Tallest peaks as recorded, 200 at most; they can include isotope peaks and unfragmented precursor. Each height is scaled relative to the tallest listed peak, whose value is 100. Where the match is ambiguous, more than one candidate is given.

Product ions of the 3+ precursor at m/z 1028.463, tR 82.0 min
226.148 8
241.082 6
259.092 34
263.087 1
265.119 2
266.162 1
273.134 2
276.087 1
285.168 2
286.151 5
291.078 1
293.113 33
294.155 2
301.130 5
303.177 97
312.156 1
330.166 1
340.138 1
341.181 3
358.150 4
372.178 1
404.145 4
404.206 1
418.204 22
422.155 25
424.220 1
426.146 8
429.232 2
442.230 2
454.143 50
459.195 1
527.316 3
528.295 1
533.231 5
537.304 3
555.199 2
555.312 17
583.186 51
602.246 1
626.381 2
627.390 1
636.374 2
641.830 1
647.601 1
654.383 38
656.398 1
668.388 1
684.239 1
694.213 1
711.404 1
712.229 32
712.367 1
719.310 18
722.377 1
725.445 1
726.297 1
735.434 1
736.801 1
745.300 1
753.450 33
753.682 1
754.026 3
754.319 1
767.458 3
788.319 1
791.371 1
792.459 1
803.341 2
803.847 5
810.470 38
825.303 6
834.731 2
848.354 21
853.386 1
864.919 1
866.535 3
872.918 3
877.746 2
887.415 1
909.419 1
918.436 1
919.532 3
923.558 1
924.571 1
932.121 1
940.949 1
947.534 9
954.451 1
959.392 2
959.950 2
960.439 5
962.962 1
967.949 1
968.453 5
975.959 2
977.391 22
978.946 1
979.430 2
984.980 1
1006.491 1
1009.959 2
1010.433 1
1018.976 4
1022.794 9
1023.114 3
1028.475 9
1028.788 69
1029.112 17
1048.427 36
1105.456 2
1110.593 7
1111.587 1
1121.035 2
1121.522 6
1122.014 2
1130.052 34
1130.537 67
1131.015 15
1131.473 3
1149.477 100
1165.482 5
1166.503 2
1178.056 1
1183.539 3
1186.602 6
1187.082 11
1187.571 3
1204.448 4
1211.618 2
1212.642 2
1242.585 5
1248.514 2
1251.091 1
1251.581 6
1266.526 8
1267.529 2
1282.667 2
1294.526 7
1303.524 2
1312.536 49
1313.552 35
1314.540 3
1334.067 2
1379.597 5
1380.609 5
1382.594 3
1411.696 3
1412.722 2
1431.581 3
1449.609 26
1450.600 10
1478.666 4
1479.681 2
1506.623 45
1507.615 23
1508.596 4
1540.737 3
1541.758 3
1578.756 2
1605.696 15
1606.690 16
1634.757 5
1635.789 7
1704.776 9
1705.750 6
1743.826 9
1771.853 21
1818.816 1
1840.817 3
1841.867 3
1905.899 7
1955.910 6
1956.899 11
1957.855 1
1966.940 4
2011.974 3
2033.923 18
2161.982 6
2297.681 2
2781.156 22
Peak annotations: 303.177 y2 +QR, 418.204 y3 +D, 533.231 y4 +D, 719.310 y5 +W, 848.354 y6 +E, 977.391 y7 +E, 1048.427 y8 +A, 1149.477 y9 +T, 1312.536 y10 +Y, 1449.609 y11 +H, 1506.623 y12 +G, 1605.696 y13 +V, 803.341 y13 2+, 1704.776 y14 +V, 909.419 y15 2+ +L, 959.950 y16 2+ +T, 2033.923 y17 +D, 2161.982 y18 +K, 1130.052 y19 2+ +P, 1186.602 y20 2+ +L, 1251.091 y21 2+ +E, 291.078 b2 +C[+39.9949]F, 454.143 b3 +Y, 583.186 b4 +E, 712.229 b5 +E, 825.303 b6 +L, 1165.482 b9 +PKD, 1266.526 b10 +T, 1379.597 b11 +L, 1478.666 b12 +V, 1634.757 b14 +VG, 1771.853 b15 +H, 967.949 b16 2+ +Y, 2781.156 b23, 285.168 y2-H2O, 286.151 y2-NH3, 959.392 y7-H2O, 1131.473 y9-H2O, 1294.526 y10-H2O, 1431.581 y11-H2O, 745.300 y12-NH3 2+, 1121.035 y19-H2O 2+, 1121.522 y19-NH3 2+, 1178.056 y20-NH3 2+, 1242.585 y21-NH3 2+, 694.213 b5-H2O, 1248.514 b10-H2O, 1009.959 b17-NH3 2+, 1382.594 b23-NH3 2+, 263.087 a2, 426.146 a3, 1022.794 precursor-NH3 3+, 241.082 int EE-H2O, 259.092 int EE, 265.119 int YT, 273.134 int HY-CO, 293.113 int YE, 294.155 int VGH, 301.130 int HY, 312.156 int DTL-H2O, 330.166 int DTL, 341.181 int PKD, 358.150 int GHY, 372.178 int EEL, 404.145 int YEE-H2O, 422.155 int YEE, 429.232 int DTLV, 442.230 int PKDT, 459.195 int GHYT, 555.312 int PKDTL, 654.383 int PKDTLV, 1122.014 y19-NH3 2+ 13C, 1267.529 b10 13C, 1380.609 b11 13C, 1450.600 y11 13C, 1479.681 b12 13C, 1507.615 y12 13C, 1606.690 y13 13C
Peptide: C[+39.9949]FYEELPKDTLVVGHYTAEEWDDQR
How sure: 0.70
Observed mass: 3082.367 Da

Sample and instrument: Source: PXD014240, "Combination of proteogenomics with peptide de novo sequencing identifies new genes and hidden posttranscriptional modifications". Sampled organism(s): Sordaria macrospora. Sample conditions: strain: R19027 (wild type); genotype: wild type; genome: PRJNA391581; material: mycelium; time: 7 days; medium: BMM liquid medium; method: trypsin digestion, pH 8. Protease for the digest: trypsin.